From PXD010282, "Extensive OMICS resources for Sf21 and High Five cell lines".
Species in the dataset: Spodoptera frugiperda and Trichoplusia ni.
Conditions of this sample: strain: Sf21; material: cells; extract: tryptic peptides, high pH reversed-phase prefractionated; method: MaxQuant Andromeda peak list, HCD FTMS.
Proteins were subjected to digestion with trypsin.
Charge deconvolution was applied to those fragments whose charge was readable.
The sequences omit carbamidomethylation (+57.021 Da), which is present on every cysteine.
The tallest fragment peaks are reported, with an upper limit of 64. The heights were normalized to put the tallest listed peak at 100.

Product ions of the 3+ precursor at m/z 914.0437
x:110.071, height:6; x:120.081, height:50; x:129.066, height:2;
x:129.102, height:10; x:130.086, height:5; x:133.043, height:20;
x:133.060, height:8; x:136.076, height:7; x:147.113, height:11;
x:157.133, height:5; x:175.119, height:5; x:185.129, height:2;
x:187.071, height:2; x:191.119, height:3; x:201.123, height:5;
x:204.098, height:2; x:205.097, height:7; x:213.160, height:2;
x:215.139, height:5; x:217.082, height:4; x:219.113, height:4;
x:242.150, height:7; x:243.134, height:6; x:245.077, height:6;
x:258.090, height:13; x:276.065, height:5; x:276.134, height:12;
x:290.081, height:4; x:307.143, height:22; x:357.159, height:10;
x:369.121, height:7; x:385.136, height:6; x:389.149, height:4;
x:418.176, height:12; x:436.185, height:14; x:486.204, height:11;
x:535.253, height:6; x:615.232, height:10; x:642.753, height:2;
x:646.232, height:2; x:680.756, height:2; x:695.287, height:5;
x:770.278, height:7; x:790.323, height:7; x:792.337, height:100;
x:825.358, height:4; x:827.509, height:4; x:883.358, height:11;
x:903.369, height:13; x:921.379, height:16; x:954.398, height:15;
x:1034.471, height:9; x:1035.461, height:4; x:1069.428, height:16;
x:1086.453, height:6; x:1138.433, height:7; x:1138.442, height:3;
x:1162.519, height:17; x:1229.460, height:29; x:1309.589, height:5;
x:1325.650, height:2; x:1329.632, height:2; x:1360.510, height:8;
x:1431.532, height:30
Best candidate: DECLDHLADCMAFGALEPCVECK
Probability correct: 0.99
Monoisotopic mass: 2739.1107 Da | Precursor error: -0.5 ppm | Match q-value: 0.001
Peak assignments:
792.337 → y(6)
120.081 → immonium F
1431.532 → b(12)
1229.460 → b(10)
307.143 → y(2)
133.043 → immonium C(cam)
1162.519 → y(10)
921.379 → y(7)
1069.428 → b(9)
954.398 → b(8)
436.185 → y(3)
258.090 → PC internal
903.369 → y(7)-18
418.176 → y(3)-18
276.134 → AFG internal
486.204 → EPCV internal
883.358 → b(7)
147.113 → y(1)
357.159 → PCV internal
615.232 → b(10)^2+
129.102 → y(1)-18
1034.471 → y(8)
1360.510 → b(11)
242.150 → GAL internal
205.097 → FG internal
770.278 → b(6)
243.134 → LE internal
110.071 → immonium H
245.077 → b(2)
535.253 → y(4)
695.287 → y(5)
130.086 → y(1)-17
276.065 → DC internal
157.133 → LA-28 internal
215.139 → LE-28 internal
1309.589 → y(11)
389.149 → CLD internal
219.113 → AF internal
290.081 → EC internal
217.082 → a(2)
191.119 → AF-28 internal
646.232 → PCVEC internal
187.071 → AD internal
185.129 → LA internal
680.756 → b(11)^2+
129.066 → GA internal